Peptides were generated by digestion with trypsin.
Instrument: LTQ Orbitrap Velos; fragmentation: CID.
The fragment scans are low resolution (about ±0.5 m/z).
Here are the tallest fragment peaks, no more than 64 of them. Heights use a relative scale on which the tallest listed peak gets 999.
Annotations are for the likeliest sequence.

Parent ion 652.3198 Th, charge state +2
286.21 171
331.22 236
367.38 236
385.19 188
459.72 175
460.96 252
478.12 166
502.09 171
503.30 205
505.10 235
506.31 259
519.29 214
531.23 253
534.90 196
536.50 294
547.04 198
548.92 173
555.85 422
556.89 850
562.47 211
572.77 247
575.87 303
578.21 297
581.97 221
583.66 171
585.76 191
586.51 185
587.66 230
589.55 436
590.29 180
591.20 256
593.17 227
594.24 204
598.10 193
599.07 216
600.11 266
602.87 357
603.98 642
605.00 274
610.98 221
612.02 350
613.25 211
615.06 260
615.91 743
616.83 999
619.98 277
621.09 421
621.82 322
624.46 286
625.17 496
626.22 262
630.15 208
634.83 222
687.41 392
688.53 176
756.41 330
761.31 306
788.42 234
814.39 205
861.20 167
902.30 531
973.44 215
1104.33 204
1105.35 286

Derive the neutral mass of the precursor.
Neutral mass: 1302.625 Da; formula: (m/z − 1.00728) × 2.

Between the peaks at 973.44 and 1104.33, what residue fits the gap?
The match is methionine (M): gap 130.89, residue mass 131.04.

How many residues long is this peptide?
Length: 12 residues.

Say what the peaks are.
b3 (331.22) | b4-NH3 or y3-NH3 (385.19) | y4 (531.23) | b6-H2O (599.07) | b6-NH3 (600.11) | y11^2+ (616.83) | y5 (630.15) | y6 (687.41) | y6 iso1 (688.53) | y7 (788.42) | y8 or b9 (902.30) | y9 (973.44) | y10 (1104.33)

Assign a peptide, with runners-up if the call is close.
1. AQMANTGVEVQR, firm, 99%

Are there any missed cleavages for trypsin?
None were missed.

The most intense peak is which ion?
m/z 616.83 is identified as y11^2+, representing the last 11 residues (QMANTGVEVQR), charge 2+.